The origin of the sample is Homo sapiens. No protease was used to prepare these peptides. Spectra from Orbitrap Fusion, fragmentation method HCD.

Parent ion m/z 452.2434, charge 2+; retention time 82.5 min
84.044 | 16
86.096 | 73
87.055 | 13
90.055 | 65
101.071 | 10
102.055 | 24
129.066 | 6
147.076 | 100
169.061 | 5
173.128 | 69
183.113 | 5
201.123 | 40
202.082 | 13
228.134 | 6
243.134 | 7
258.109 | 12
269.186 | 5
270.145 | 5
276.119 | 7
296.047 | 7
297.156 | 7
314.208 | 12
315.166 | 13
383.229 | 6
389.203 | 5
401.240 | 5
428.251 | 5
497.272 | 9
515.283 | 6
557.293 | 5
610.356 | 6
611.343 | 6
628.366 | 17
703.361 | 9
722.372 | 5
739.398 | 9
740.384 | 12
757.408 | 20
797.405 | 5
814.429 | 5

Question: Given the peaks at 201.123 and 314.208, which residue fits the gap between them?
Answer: Delta = 113.085; match: leucine or isoleucine (L/I) (residue mass 113.084).

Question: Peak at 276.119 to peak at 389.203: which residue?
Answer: Taking the difference yields 113.084, in agreement with leucine or isoleucine (L/I), residue mass 113.084.

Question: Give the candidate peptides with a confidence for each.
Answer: {"SLLSNLEGA": "98%"}

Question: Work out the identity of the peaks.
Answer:
  84.044 immonium E-H2O
  86.096 immonium L/I
  87.055 immonium N
  90.055 y1
  102.055 immonium E
  129.066 y2-H2O
  147.076 y2
  173.128 a2
  183.113 b2-H2O
  201.123 b2
  202.082 int. SN
  228.134 int. NL
  243.134 int. LE
  258.109 y3-H2O
  276.119 y3
  297.156 int. LSN-H2O
  314.208 b3
  315.166 int. LSN
  383.229 b4-H2O
  389.203 y4
  401.240 b4
  428.251 int. LLSN
  497.272 b5-H2O
  515.283 b5
  610.356 b6-H2O
  611.343 b6-NH3
  628.366 b6
  703.361 y7
  739.398 b7-H2O
  740.384 b7-NH3
  757.408 b7
  797.405 b8-NH3
  814.429 b8

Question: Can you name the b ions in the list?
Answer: b2, b3, b4, b5, b6, b7 and b8.

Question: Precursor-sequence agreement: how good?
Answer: The theoretical value, m/z 452.2427, yields a relative error of +1.5 ppm.